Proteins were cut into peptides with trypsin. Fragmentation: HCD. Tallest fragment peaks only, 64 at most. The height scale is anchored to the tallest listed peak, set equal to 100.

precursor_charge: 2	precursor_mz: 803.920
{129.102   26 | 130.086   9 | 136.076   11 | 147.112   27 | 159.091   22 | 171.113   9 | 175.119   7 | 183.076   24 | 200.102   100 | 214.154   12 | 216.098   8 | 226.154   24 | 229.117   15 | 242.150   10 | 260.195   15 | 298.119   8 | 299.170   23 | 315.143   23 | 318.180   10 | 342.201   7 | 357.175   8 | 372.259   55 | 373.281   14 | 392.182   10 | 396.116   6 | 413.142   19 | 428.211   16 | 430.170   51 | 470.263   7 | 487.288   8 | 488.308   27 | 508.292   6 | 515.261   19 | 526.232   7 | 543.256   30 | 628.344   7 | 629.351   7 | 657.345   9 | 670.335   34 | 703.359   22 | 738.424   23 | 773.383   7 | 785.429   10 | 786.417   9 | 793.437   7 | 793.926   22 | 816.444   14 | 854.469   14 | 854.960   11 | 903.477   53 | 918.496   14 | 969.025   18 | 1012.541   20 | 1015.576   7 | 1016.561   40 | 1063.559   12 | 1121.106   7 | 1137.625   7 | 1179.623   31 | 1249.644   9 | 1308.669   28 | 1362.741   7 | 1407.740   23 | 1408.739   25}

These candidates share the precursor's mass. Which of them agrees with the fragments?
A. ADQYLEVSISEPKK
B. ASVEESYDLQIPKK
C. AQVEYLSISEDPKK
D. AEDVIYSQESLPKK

Candidate C.

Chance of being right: 0.99
Marked peaks: 129.102 [y1-H2O]; 130.086 [y1-NH3]; 136.076 [immonium Y]; 147.112 [y1]; 183.076 [b2-NH3]; 200.102 [b2]; 226.154 [internal-PK]; 229.117 [internal-VE]; 299.170 [b3]; 357.175 [internal-QVE]; 372.259 [y3]; 392.182 [internal-VEY]; 428.211 [b4]; 470.263 [y4-NH3]; 487.288 [y4]; 703.359 [y6]; 773.383 [b7-H2O]; 816.444 [y7]; 903.477 [y8]; 1016.561 [y9]; 1179.623 [y10]; 1308.669 [y11]; 1407.740 [y12]; 1408.739 [y12 M+1]